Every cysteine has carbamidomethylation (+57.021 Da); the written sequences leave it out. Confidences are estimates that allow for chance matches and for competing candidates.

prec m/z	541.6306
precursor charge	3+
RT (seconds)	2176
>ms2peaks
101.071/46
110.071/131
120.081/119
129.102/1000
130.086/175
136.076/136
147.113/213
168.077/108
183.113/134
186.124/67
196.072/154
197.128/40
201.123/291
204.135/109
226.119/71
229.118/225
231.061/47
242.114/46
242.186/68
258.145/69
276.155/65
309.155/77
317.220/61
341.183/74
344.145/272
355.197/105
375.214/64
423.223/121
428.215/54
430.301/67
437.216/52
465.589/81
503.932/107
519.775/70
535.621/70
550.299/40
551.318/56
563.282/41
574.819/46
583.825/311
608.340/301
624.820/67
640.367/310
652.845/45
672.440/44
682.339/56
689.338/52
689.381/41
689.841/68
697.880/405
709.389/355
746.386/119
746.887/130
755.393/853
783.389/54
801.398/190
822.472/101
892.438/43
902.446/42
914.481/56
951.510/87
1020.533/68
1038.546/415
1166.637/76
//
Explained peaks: 147.11 y1 | 276.16 y2 | 423.22 y3 | 551.32 y4 | 608.34 y5 | 709.39 y6 | 355.20 y6^2+ | 822.47 y7 | 951.51 y8 | 1038.55 y9 | 519.78 y9^2+ | 1166.64 y10 | 583.83 y10^2+ | 640.37 y11^2+ | 697.88 y12^2+ | 465.59 y12^3+ | 755.39 y13^2+ | 503.93 y13^3+ | 229.12 b2 | 344.15 b3 | 801.40 b7 | 914.48 b8 | 129.10 y1-18 | 130.09 y1-17 | 258.15 y2-18 | 1020.53 y9-18 | 574.82 y10-18^2+ | 746.39 y13-18^2+ | 746.89 y13-17^2+ | 783.39 b7-18 | 201.12 a2 | 535.62 precursor-18^3+ | 186.12 int. GK | 231.06 int. DD | 242.19 int. LK | 120.08 imm. F
ID: LDDLKSELTGKFEK (0.99)
Elemental formula: C72H119N17O25; Calculated monoisotopic mass: 1621.8563 Da; Mass error: +8.4 ppm; Backbone bonds with an ion: 13 of 13; From protein: Annexin A5 (ANXA5, P08758); Residues: 66-79; Taxon: Homo sapiens; Measured neutral mass: 1621.870 Da

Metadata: Sample origin: Homo sapiens. Recorded for this sample: clinical group: histologically normal; time: fetal; material: ovary; extract: basic reversed-phase peptide fractionation; method: basic reversed-phase fractionation, LTQ Orbitrap Velos; fraction: 15. Dissociation method: HCD.